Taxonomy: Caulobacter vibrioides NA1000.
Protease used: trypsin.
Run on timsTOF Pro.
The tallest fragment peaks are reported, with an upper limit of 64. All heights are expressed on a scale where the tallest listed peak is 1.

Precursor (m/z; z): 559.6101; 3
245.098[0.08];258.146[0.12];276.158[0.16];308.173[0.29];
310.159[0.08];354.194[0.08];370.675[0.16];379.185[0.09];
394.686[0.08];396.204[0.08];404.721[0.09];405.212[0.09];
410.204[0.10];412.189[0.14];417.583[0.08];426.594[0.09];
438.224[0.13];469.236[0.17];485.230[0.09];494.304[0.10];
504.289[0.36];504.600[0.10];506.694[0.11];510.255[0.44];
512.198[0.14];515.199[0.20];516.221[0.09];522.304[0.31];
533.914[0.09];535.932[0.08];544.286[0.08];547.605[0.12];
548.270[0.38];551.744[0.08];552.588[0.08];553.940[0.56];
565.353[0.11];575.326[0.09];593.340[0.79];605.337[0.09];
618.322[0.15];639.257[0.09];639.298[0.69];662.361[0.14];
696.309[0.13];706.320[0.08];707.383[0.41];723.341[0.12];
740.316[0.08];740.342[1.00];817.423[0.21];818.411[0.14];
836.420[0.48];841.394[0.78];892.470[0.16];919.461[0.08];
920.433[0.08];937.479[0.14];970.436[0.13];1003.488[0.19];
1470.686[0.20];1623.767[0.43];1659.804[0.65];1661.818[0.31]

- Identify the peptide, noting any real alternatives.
  GLHTLANETTEAYEK
Chance of being right: 0.99
Next best: -

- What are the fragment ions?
  y2-H2O (258.146), y2 (276.158), b3 (308.173), b7^2+ (354.194), y6^2+ (370.675), b8-NH3^2+ (410.204), y7-H2O^2+ (412.189), b9^2+ (469.236), b5-H2O (504.289), y4 (510.255), b5 (522.304), parent-NH3^3+ (553.940), b6-H2O (575.326), b6 (593.340), y5 (639.298), b7 (707.383), y6 (740.342), b8-H2O (818.411), b8 (836.420), y7 (841.394), b9-H2O (919.461), b9-NH3 (920.433), b9 (937.479), y8 (970.436)

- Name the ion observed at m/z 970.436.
  m/z 970.436 is due to y8, that is, the last 8 residues (ETTEAYEK), charge 1+.